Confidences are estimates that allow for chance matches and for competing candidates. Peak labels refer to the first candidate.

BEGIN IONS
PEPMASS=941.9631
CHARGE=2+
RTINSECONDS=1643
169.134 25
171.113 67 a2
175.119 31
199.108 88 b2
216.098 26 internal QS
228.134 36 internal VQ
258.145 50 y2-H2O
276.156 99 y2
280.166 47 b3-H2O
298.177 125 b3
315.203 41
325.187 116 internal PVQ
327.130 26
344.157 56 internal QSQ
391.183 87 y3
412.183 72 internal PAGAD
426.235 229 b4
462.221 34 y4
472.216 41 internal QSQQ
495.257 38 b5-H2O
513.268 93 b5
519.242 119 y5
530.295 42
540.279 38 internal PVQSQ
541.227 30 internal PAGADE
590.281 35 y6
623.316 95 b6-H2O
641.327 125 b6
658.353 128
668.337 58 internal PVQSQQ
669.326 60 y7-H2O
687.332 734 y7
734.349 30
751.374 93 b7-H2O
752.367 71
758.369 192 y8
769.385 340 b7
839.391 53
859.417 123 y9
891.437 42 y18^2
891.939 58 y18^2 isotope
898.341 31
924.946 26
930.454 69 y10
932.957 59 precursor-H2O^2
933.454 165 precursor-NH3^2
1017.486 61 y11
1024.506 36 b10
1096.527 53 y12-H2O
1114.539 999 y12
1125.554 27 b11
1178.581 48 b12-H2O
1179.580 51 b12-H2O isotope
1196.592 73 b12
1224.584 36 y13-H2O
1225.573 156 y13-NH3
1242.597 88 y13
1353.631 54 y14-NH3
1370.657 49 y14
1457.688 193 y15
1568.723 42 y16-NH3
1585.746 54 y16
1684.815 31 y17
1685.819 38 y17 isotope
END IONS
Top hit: TPVQSQQPSATAPAGADEK
Match confidence: near certain
Modified residues: none | Calculated mass: 1881.9068 Da | Error: +2.6 ppm | Share of listed intensity explained: 92% | Backbone bonds with an ion: 17 of 18 | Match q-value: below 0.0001

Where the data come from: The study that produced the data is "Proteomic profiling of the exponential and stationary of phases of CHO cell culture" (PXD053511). Material from Cricetulus griseus was analysed. Sample details: strain: CHO-K1GS (non-antibody producing); material: cell pellet; medium: CD FortiCHO with 4 mM L-glutamine; treatment: cycloheximide before harvest; dose: 100 µg/ml for 5 min; time: 96 h (exponential phase). Proteolysis: trypsin. Acquired on Orbitrap Eclipse with HCD.